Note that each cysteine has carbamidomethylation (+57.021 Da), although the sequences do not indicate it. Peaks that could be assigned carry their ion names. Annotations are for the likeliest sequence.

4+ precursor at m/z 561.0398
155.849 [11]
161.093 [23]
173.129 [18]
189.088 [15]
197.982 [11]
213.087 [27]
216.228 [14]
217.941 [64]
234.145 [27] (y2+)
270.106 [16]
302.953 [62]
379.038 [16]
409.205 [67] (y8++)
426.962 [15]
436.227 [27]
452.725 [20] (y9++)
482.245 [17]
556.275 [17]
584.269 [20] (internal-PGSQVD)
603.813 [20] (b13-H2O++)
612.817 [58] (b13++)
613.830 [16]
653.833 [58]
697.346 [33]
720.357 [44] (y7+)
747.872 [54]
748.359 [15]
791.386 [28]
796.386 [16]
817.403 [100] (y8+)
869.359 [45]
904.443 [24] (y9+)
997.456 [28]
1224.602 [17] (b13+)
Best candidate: KKPGDASSLPDAGLSPGSQVDSK
Conf.: possible, 60%
Next best: none

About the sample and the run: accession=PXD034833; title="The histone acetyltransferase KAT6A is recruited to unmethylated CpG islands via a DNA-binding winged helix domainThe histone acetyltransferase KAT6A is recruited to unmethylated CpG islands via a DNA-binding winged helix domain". This one is from Homo sapiens. Recorded for this sample: strain: HEK293; material: cells; extract: FLAG immunoprecipitation. The peptides result from digestion with trypsin. The instrument was Q Exactive HF, and the fragmentation method was HCD.